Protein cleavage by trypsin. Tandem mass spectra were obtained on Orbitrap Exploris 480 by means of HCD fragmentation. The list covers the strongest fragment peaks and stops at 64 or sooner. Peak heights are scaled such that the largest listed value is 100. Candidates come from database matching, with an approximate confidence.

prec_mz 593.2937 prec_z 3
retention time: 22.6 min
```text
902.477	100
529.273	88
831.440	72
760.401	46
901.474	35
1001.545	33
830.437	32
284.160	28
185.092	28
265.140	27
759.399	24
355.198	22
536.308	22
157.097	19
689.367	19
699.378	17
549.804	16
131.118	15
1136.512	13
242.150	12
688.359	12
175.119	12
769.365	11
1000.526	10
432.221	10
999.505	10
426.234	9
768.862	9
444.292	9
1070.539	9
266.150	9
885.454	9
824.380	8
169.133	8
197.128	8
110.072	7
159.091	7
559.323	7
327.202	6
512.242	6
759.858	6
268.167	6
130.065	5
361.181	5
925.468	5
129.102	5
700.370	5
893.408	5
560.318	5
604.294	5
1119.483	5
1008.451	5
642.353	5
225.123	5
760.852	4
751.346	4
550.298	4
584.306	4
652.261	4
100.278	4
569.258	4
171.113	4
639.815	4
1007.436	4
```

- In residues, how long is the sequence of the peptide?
  Its length is 16 residues.

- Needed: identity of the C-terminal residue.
  Arginine, i.e. R.

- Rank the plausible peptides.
    LQEEAHANWGIPAGER (prob. 99%)

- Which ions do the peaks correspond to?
  y1+ at 175.12 | y3+ at 361.18 | y4+ at 432.22 | y5+ at 529.27 | y5++ at 265.14 | y6+ at 642.35 | y7+ at 699.38 | y8+ at 885.45 | y9+ at 999.51 | y10+ at 1070.54 | y11++ at 604.29 | y12++ at 639.82 | y14++ at 768.86 | b2+ at 242.15 | b8+ at 893.41 | b10+ at 1136.51 | y5-NH3+ at 512.24 | y14-H2O++ at 759.86 | y15-NH3++ at 824.38 | b2-NH3+ at 225.12 | b10-NH3+ at 1119.48 | internal GIP at 268.17 | imm(H) at 110.07 | imm(W) at 159.09 | y14++ iso1 at 769.37
Likely also present: SPVAAAEDVVAR (2+), giving b2+ at 185.09 | b3+ at 284.16 | b4+ at 355.20 | b5+ at 426.23 | y4+ at 444.29 | y5+ at 559.32 | y6+ at 688.36 | y7+ at 759.40 | y8+ at 830.44 | y9+ at 901.47